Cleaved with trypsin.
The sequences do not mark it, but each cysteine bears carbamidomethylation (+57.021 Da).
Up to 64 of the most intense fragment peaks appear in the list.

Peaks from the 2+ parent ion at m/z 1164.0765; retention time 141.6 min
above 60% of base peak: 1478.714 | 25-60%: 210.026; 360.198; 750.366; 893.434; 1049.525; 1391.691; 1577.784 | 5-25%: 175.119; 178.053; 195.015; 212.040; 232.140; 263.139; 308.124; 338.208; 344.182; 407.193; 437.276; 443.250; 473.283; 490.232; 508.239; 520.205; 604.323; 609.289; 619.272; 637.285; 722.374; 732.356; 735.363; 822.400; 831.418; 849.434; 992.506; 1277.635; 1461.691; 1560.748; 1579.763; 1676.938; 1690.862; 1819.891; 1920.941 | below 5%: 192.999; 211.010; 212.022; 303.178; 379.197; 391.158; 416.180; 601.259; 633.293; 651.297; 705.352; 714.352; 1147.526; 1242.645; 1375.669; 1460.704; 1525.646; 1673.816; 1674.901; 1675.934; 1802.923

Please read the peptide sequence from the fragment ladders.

A precursor at m/z 1164.0765 with charge 2+ means a neutral mass of 2326.138 Da.

y fragments, read from the C-terminus, starting with one water and one proton (19.018):
y1 175.119: +156.101 = R
y2 232.140: +57.021 = G
y3 303.178: +71.038 = A
y4 360.198: +57.020 = G
y5 473.283: +113.085 = L/I
y6 604.323: +131.040 = M
y7 735.363: +131.040 = M
y8 822.400: +87.037 = S
y9 893.434: +71.034 = A
y10 992.506: +99.072 = V
y11 1049.525: +57.019 = G
y13 1277.635: +228.110 = tentatively D + L/I, or E + V, or M + P, order unknown
y14 1391.691: +114.056 = N
y15 1478.714: +87.023 = S
y16 1577.784: +99.070 = V
y17 1690.862: +113.078 = L/I
y18 1819.891: +129.029 = E
y19 1920.941: +101.050 = T
Last y -> MH+ (whole peptide): 406.20 = an unread stretch

b series (read from the N-terminus; start 1.007, a proton):
b(n) 308.124: +307.117 = tentatively C(+57.02) + F, order unknown
b(n) 407.193: +99.069 = V
b(n) 508.239: +101.046 = T
b(n) 637.285: +129.046 = E
b(n) 750.366: +113.081 = L/I
b(n) 849.434: +99.068 = V

That gives [307.117 Da]VTELVSN[228.110 Da]GVASMMLGAGR; these steps do not settle the rest. Read L as L or I.

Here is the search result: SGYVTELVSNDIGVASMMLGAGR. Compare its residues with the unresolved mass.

SGY accounts for the 307.117 gap (calc. 307.117).
DI accounts for the 228.110 gap (calc. 228.111).
Its calculated mass is 2326.130 Da, and the precursor gives 2326.138.

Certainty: 0.99
Annotation: y1 +R = 175.119 | y2 +G = 232.140 | y3 +A = 303.178 | y4 +G = 360.198 | y5 +L = 473.283 | y6 +M = 604.323 | y7 +M = 735.363 | y8 +S = 822.400 | y9 +A = 893.434 | y10 +V = 992.506 | y11 +G = 1049.525 | y13 +DI = 1277.635 | y14 +N = 1391.691 | y15 +S = 1478.714 | y16 +V = 1577.784 | y17 +L = 1690.862 | y18 +E = 1819.891 | y19 +T = 1920.941 | b3 +SGY = 308.124 | b4 +V = 407.193 | b5 +T = 508.239 | b6 +E = 637.285 | b7 +L = 750.366 | b8 +V = 849.434 | y15-H2O = 1460.704 | y15-NH3 = 1461.691 | y16-NH3 = 1560.748 | b5-H2O = 490.232 | b6-H2O = 619.272 | b7-H2O = 732.356 | b8-H2O = 831.418 | b11-H2O = 1147.526 | a4 = 379.197 | a6 = 609.289 | a7 = 722.374 | int YV = 263.139 | int TEL = 344.182 | int VSND = 416.180 | int VTEL = 443.250